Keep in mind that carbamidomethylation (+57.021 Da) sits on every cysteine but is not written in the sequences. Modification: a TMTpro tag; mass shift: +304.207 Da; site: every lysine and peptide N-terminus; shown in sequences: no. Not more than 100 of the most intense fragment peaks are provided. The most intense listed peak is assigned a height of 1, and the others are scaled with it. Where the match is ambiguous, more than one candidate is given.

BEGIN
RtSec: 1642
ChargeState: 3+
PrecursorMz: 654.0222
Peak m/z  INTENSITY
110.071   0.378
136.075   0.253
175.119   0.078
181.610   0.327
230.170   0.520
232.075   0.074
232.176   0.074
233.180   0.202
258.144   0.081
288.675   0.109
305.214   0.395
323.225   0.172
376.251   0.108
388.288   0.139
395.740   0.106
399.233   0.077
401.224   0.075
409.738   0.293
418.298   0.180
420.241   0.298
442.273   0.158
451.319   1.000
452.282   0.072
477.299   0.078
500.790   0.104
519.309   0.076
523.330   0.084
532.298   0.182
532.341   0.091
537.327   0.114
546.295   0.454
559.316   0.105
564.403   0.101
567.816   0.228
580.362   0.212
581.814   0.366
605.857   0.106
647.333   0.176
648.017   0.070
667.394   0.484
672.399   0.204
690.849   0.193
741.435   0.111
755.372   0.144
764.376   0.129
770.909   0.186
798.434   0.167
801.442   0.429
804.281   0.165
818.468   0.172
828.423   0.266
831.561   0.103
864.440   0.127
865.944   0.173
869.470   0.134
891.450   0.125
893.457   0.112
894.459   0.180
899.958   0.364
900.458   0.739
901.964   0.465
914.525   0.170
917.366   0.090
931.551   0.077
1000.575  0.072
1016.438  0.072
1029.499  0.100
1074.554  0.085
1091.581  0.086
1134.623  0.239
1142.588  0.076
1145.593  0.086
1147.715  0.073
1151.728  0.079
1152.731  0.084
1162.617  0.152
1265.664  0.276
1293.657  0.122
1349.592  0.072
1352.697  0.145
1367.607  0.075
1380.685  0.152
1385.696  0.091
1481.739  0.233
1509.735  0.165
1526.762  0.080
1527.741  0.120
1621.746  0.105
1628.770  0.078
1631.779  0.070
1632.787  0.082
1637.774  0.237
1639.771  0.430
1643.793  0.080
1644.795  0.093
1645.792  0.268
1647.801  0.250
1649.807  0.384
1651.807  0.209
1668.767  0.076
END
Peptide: DRIELCAMSEK [almost certain]
Modified residues: only the fixed ones | Calculated monoisotopic mass: 1959.0415 Da | Mass error: +1.7 ppm | Matched intensity: 43% | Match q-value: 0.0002 | Protein match: SWI/SNF-related matrix-associated actin-dependent regulator of chromatin subfamily A containing DEAD/H box 1 (SMARCAD1, Q9H4L7) | Protein positions: 736-746 | Organism: Homo sapiens | Measured neutral mass: 1959.045 Da | Order not shown by the fragments: I3-E4
Peak identities: 451.319 = y1; 580.362 = y2; 667.394 = y3; 798.434 = y4; 869.470 = y5; 1029.499 = y6; 1142.588 = y7; 770.909 = y10++; 420.241 = b1; 288.675 = b2++; 818.468 = b4; 409.738 = b4++; 931.551 = b5; 1091.581 = b6; 546.295 = b6++; 1162.617 = b7; 581.814 = b7++; 1293.657 = b8; 647.333 = b8++; 1380.685 = b9; 690.849 = b9++; 1509.735 = b10; 755.372 = b10++; 559.316 = b2-NH3; 672.399 = b3-NH3; 801.442 = b4-NH3; 401.224 = b4-NH3++; 914.525 = b5-NH3; 1074.554 = b6-NH3; 1145.593 = b7-NH3; 1134.623 = a7; 1265.664 = a8; 1352.697 = a9; 1481.739 = a10; 648.017 = precursor-H2O+++; 399.233 = internal RIE; 305.214 = tag ion

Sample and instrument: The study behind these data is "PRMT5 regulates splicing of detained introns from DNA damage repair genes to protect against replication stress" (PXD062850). Organism(s): Homo sapiens. Recorded for this sample: material: Merkel cell carcinoma cells. The proteins had been digested by trypsin. Spectra from Orbitrap Eclipse, fragmentation method HCD.